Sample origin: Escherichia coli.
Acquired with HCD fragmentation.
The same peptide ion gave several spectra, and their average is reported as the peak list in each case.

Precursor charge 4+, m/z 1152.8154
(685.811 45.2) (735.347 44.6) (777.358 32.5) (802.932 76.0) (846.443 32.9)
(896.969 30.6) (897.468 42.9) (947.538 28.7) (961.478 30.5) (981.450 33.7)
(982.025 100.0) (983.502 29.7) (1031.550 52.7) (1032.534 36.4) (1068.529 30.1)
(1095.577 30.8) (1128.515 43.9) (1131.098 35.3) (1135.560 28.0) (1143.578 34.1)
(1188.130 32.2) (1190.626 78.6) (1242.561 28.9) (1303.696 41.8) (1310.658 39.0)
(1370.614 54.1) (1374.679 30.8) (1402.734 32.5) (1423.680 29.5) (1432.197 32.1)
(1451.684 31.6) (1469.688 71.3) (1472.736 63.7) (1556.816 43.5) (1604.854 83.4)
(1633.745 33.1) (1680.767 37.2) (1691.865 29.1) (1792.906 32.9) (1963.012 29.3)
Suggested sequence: EVC(+57.02)EVVHQFGGQVYLDGANMNAQVGITSPGFIGADVSHLNLHK (confidence 90%)
Modifications: carbamidomethylation on C3 | Molecular formula: C202H311N57O63S2 | Calculated monoisotopic mass: 4607.2326 Da | Matched intensity: 74% | Source protein: Glycine dehydrogenase (decarboxylating) (gcvP, P33195) | Residues the ladder does not order: E1-Q8, Y14-L15, G17-A18, N19-M20, G25-I26, P29-F31, G33-D35, V36-K43
Ions assigned: 947.54 -> y8, 1190.63 -> y11, 1303.70 -> y12, 1604.85 -> y15, 802.93 -> y15(2+), 1691.87 -> y16, 846.44 -> y16(2+), 1792.91 -> y17, 896.97 -> y17(2+), 1963.01 -> y19, 982.03 -> y19(2+), 1031.55 -> y20(2+), 1095.58 -> y21(2+), 1131.10 -> y22(2+), 1188.13 -> y23(2+), 1310.66 -> y25(2+), 1374.68 -> y27(2+), 1432.20 -> y28(2+), 981.45 -> b8, 1128.52 -> b9, 1242.56 -> b11, 1370.61 -> b12, 685.81 -> b12(2+), 1469.69 -> b13, 735.35 -> b13(2+), 1423.68 -> y28-17(2+), 1451.68 -> b13-18, 897.47 -> y17(2+) 13C